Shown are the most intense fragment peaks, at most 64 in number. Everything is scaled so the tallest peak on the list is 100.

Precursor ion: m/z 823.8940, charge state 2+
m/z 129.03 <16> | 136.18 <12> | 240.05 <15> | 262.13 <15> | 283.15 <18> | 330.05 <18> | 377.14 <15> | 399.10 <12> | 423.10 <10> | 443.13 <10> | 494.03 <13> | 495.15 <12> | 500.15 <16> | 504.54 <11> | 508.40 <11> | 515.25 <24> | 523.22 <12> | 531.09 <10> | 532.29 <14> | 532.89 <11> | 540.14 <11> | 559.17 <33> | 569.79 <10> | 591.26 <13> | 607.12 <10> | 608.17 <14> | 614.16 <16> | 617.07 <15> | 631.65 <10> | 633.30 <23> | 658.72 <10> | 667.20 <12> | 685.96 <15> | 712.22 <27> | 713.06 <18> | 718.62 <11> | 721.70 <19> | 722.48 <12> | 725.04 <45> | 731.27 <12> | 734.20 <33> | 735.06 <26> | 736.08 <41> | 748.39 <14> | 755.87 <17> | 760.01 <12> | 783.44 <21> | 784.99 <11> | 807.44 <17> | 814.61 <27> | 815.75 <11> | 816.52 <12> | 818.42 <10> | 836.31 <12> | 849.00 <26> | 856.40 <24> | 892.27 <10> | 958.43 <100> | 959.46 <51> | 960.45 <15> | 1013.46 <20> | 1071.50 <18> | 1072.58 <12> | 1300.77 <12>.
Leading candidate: QAM[Oxidation]NDLPIDQATASR (0.99)
Chemical formula: C66H111N21O26S | Calculated mass: 1645.7730 Da | Mass error: +0.3 ppm | Bonds covered: 7 of 14 | Taxon: Trichodesmium erythraeum | Neutral mass: 1645.773 Da
Peak labels: y(2) at 262.13, y(6) at 633.30, y(7) at 748.39, y(9) at 958.43, y(10) at 1071.50, y(12) at 1300.77, y(14)^2+ at 760.01, y(7)-17 at 731.27, b(3)-17 at 330.05, b(4)-18 at 443.13, b(5)-17 at 559.17, y(9) 13C at 959.46, y(10) 13C at 1072.58

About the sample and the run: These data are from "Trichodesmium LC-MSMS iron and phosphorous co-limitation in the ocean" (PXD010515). Sample species: Trichodesmium erythraeum IMS101. The sample: strain: IMS101. Protease for the digest: trypsin. The mass spectrometer used for acquisition was Orbitrap Fusion. Fragment tolerance: 0.5 m/z.